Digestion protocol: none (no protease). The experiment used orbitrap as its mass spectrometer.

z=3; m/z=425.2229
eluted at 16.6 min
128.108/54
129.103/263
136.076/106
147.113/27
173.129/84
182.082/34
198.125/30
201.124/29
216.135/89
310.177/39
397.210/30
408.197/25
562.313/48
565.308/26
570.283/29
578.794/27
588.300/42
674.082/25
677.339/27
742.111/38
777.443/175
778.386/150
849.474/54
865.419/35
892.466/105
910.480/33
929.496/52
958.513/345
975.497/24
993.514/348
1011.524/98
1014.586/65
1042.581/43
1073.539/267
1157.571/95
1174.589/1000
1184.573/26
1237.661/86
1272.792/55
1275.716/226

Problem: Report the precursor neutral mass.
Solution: Result 1272.647 Da; calc: (m/z − 1.00728) × 3.

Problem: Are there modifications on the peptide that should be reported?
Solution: No, none.

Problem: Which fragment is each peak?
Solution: {"y9": 1174.59, "y7": 958.51, "y8": 1073.54, "imm. Y": 136.08, "y9-NH3": 1157.57, "internal-KS": 216.14, "a2": 173.13, "internal-NRYK": 562.31, "y2": 310.18, "y1": 182.08, "y3": 397.21, "internal-KS-H2O": 198.13, "b2": 201.12, "y9-H2O(2+)": 578.79}

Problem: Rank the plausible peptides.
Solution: VTDNRYKSKY - 99%

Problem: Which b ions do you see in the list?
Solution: b2.

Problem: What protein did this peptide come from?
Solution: Death-inducer obliterator 1 (DIDO1, Q9BTC0), residues 716 to 725.